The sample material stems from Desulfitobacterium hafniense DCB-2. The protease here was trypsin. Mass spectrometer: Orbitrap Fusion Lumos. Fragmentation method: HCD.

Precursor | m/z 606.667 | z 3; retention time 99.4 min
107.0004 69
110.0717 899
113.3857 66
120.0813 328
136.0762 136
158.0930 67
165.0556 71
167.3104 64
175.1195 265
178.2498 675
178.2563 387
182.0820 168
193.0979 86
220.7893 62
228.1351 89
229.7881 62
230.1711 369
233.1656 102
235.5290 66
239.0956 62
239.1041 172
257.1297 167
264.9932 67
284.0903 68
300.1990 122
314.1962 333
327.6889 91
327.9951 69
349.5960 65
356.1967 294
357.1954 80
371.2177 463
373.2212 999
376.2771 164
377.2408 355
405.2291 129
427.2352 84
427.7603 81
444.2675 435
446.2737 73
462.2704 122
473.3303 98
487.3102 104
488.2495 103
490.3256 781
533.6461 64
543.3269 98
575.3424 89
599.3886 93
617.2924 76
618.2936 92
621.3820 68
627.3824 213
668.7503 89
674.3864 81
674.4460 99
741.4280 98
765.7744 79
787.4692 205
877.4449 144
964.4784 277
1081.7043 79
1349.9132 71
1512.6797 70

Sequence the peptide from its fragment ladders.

Taking the precursor at m/z 606.667 with its charge of 3+, we get a neutral mass of 1816.979 Da.

y ladder, starting at 19.018 for water plus a proton, read from the C-terminus:
y1 175.1195: +156.1017 = R
y3 373.2212: +198.1017 = possibly P + T
y4 488.2495: +115.0283 = D
y5 617.2924: +129.0429 = E
y7 877.4449: +260.1525 = possibly F + L/I
y8 964.4784: +87.0335 = S
Last y ion to whole peptide (MH+): 853.51 = a stretch that the mass alone does not identify

b series from the N-terminal end, starting value H+ (1.007):
b1 377.2408: +376.2335 = F with the terminal +229.16
b2 490.3256: +113.0848 = L/I
b3 627.3824: +137.0568 = H
b4 741.4280: +114.0456 = N

Given the precursor mass, the b ion at 741.4280 and the y ion at 964.4784 break bonds that are 113.09 apart: L/I

Together the steps give (tmt)-FLHNLS[260.1525]ED[198.1017]R, with each open stretch written as its mass. Leu and Ile weigh the same, so both are written L.

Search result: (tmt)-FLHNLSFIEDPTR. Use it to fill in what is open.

260.1525 Da is FI, whose residues add up to 260.152.
198.1017 Da is PT, whose residues add up to 198.100.
Total: 1816.967 Da calculated, 1816.979 Da from the precursor.

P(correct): 0.99
Matched peaks: 175.1195 = y1; 373.2212 = y3; 488.2495 = y4; 617.2924 = y5; 877.4449 = y7; 964.4784 = y8; 377.2408 = b1; 490.3256 = b2; 627.3824 = b3; 314.1962 = b3(2+); 741.4280 = b4; 371.2177 = b4(2+); 427.7603 = b5(2+); 158.0930 = y1-17; 356.1967 = y3-17; 462.2704 = b6-18(2+); 599.3886 = a3; 228.1351 = internal-NL; 110.0717 = imm. H; 120.0813 = imm. F; 230.1711 = intact tag